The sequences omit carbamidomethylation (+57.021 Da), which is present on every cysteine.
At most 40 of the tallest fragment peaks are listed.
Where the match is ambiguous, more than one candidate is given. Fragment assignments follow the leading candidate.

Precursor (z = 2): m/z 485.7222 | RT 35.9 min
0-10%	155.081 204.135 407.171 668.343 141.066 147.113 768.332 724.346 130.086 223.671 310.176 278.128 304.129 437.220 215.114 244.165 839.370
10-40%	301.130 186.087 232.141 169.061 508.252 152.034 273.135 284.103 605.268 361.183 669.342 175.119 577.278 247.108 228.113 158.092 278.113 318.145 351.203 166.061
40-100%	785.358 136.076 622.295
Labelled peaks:
785.358: y6
136.076: imm. Y
622.295: y5
186.087: b2
232.141: y2
169.061: b2-NH3
508.252: y4
605.268: y5-NH3
361.183: y3
175.119: y1
158.092: a2
278.113: int. YN
768.332: y6-NH3
215.114: y2-NH3
Match: GQYNFEGR - secure
Modified residues: none
Error: -0.6 ppm
Backbone bonds with an ion: 6 of 7
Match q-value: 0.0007
Precursor neutral mass: 969.430 Da
Residues the ladder does not order: G1-Q2

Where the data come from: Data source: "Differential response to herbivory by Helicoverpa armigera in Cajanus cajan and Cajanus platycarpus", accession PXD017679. Sample organism: Cajanus cajan. Sample conditions: material: leaf. The sample was digested using trypsin. The instrument used was Q Exactive HF.